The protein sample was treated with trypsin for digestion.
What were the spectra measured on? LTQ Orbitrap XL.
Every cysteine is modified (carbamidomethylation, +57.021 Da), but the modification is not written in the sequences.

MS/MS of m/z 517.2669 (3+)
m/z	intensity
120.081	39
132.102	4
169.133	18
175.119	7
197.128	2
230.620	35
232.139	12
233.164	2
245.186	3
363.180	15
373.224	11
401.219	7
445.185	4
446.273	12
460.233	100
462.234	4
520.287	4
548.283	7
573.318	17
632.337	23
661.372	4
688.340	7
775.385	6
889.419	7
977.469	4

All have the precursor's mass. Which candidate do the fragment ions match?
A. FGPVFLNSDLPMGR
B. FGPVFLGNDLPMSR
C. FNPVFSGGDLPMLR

Best fit: A

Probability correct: 0.99
Labelled peaks: 175.119: y1, 232.139: y2, 363.180: y3, 460.233: y4, 230.620: y4^2+, 573.318: y5, 688.340: y6, 775.385: y7, 889.419: y8, 401.219: b4, 548.283: b5, 661.372: b6, 977.469: b9, 373.224: a4, 520.287: a5, 169.133: internal PV-28, 197.128: internal PV, 462.234: internal FLNS, 120.081: Imm-F